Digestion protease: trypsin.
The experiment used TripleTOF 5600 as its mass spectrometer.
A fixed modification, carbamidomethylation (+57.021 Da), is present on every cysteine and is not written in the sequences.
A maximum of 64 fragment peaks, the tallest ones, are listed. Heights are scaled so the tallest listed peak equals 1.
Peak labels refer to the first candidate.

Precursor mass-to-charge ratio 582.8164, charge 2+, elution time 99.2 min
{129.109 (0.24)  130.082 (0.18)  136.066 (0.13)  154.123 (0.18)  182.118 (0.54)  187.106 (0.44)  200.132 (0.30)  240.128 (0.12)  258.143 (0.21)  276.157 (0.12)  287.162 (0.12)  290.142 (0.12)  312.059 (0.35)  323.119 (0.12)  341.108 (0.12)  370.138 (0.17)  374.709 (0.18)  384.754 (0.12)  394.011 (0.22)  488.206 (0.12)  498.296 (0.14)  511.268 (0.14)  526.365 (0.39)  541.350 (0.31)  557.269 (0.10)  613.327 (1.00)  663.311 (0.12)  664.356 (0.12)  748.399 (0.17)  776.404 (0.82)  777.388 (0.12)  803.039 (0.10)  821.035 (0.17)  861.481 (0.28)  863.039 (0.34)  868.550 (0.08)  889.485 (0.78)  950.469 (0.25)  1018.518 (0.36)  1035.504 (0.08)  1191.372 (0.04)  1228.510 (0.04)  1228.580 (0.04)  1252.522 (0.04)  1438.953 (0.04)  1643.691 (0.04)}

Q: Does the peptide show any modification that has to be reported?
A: None.

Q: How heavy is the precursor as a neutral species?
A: Applying (m/z − 1.00728) × 2 yields 1163.618 Da.

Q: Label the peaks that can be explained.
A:
  613.327 b5
  776.404 b6
  889.485 b7
  1018.518 b8
  861.481 a7
  258.143 y2-H2O
  748.399 a6
  498.296 b4
  276.157 y2

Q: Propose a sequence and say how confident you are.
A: LLRDDYIEK
Probability correct: 0.95

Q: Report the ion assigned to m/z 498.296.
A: Ion: b4. m/z: 498.296. Corresponds to the first 4 residues (LLRD), charge 1+.

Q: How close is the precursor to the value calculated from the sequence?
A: From the calculated m/z, 582.8166, an error of -0.3 ppm follows.